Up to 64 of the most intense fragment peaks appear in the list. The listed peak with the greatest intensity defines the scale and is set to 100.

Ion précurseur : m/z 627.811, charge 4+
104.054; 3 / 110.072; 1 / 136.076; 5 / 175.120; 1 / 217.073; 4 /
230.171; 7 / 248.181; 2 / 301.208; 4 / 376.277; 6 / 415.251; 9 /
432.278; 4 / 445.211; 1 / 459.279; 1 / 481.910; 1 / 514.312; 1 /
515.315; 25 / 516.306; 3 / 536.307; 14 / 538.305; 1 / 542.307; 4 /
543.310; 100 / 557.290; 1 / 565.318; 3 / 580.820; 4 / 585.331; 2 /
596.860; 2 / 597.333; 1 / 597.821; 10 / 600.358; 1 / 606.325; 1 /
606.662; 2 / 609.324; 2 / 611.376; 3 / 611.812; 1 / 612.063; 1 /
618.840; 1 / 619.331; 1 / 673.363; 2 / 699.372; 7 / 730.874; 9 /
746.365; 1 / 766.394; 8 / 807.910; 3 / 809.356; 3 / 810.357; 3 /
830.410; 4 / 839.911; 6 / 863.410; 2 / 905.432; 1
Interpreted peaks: 376.277 (y1), 536.307 (y2), 699.372 (y3), 830.410 (y4), 459.279 (b4++), 580.820 (b6++), 673.363 (b8++), 730.874 (b9++), 766.394 (b10++), 839.911 (b11++), 905.432 (b12++), 611.812 (parent-CH4SO++++), 104.054 (M immonium), 136.076 (Y immonium), 230.171 (tag ion), 612.063 (parent-CH4SO++++ isotope)
Possible peptides: {"(+229.16)-SENK(+229.16)NEGQDAM(+15.99)MYC(+57.02)K(+229.16)": "secure, 98%"}
Mods: a TMT 6/10/11-plex tag on the N-terminus, a TMT 6/10/11-plex tag on K4, oxidation on M11, carbamidomethylation on C14 and a TMT 6/10/11-plex tag on K15; Formula: C95[13C]12H173N24[15N]3O35S3; Monoisotopic mass: 2507.2063 Da; Share of listed intensity explained: 28%; Backbone bonds with an ion: 9 of 14; Organism: Rattus norvegicus; Residues whose order the peaks leave open: S1-K4, N5-E6, G7-Q8

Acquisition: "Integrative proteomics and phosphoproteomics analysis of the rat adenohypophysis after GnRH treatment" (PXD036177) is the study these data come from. Material from Rattus norvegicus was analysed. Recorded for this sample: material: adenohypophysis; multiplexed conditions: negative control and GnRH (gonadorelin) treated. Proteolysis was carried out with trypsin. The peptide ions were fragmented by HCD; the mass spectrometer was Q Exactive HF.